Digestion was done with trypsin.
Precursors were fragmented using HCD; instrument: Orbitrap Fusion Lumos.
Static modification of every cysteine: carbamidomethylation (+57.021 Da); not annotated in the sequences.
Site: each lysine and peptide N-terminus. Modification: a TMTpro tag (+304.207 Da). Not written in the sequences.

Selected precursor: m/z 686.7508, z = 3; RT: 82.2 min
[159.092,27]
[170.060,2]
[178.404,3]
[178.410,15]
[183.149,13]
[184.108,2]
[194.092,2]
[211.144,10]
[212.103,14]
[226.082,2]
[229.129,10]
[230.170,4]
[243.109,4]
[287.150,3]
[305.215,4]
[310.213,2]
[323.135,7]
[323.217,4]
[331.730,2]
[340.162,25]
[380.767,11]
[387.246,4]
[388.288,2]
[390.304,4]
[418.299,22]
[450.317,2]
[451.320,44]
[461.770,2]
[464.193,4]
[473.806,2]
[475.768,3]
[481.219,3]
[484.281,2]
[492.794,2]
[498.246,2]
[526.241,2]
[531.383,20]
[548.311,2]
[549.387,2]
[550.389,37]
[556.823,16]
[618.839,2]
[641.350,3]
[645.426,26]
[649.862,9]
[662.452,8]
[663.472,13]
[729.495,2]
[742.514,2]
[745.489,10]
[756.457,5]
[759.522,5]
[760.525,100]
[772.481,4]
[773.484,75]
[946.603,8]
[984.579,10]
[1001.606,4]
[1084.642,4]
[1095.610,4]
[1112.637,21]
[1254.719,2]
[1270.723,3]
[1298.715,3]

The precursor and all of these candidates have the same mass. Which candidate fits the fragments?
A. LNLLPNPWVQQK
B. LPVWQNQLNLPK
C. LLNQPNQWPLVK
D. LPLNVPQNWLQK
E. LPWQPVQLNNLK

Best fit: C

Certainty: firm
Marked peaks: 451.320: y1 +K, 550.389: y2 +V, 663.472: y3 +L, 760.525: y4 +P, 380.767: y4 2+, 946.603: y5 +W, 473.806: y5 2+, 418.299: b1 +L, 531.383: b2 +L, 645.426: b3 +N, 773.484: b4 +Q, 984.579: b6 +PN, 1112.637: b7 +Q, 1298.715: b8 +W, 742.514: y4-H2O, 756.457: b4-NH3, 1095.610: b7-NH3, 390.304: a1, 745.489: a4, 1084.642: a7, 1270.723: a8, 183.149: PL-CO internal, 184.108: PN-CO internal, 211.144: PL internal, 212.103: PN internal, 243.109: NQ internal, 310.213: PLV internal, 340.162: NQP internal, 526.241: PNQW internal, 159.092: imm W, 305.215: cleaved tag